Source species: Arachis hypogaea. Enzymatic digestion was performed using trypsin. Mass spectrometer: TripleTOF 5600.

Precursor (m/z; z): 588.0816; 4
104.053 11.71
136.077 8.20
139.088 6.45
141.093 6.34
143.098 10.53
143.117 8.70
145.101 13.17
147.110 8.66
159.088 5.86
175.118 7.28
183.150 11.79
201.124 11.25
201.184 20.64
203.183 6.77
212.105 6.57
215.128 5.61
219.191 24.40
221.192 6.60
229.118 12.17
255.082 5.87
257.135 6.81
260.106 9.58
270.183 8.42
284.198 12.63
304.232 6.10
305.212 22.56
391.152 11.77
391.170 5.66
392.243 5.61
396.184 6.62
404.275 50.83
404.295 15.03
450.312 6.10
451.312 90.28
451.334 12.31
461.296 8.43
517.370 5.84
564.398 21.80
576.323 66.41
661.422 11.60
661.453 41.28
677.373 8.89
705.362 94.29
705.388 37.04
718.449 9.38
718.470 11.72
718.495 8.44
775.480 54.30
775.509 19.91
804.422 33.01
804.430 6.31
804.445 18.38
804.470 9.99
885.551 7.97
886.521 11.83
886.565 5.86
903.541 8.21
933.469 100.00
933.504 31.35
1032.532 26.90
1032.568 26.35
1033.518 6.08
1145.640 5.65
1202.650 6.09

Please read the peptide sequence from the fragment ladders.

For precursor m/z 588.0816 and charge 4+: neutral mass 2348.297 Da.

y ions read from the C-terminal end; the starting point is water plus a proton (19.018):
y1 451.312: +432.294 = K(+304.21)
y2 564.398: +113.086 = L/I
y3 661.453: +97.055 = P
y4 718.470: +57.017 = G
y5 775.509: +57.039 = G
Remaining mass between the last y ion and MH+: 1573.80 = an unassigned stretch

b ladder from the N-terminus, baseline proton = 1.007:
b1 404.275: +403.268 = V with the terminal +304.21
b2 461.296: +57.021 = G
b3 576.323: +115.027 = D
b4 705.362: +129.039 = E
b5 804.445: +99.083 = V
b6 933.469: +129.024 = E
b8 1145.640: +212.171 = a mass that would fit L/I + V
b9 1202.650: +57.010 = G

Between the cleavages of b 1202.650 and y 775.509, by the precursor mass: 372.15 = a gap consistent with W + W

Together the steps give [iTRAQ8plex]-VGDEVE{212.171}G{372.15}GGPLK[iTRAQ8plex], with each open stretch written as its mass. L is written for L/I.

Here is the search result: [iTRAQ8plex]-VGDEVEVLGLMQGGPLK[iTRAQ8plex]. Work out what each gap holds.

212.171 Da is VL, whose residues add up to 212.152.
372.15 Da is LMQ, whose residues add up to 372.183.
Total: 2348.323 Da calculated, 2348.297 Da from the precursor.

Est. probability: 99%
Matched peaks: 104.053 (imm(M)), 229.118 (int. EV), 260.106 (int. MQ), 305.212 (cleaved tag), 404.275 (b1), 451.312 (y1), 461.296 (b2), 564.398 (y2), 576.323 (b3), 661.453 (y3), 677.373 (a4), 705.362 (b4), 718.470 (y4), 775.509 (y5), 804.445 (b5), 886.521 (y6-NH3), 903.541 (y6), 933.469 (b6), 1032.568 (b7), 1145.640 (b8), 1202.650 (b9)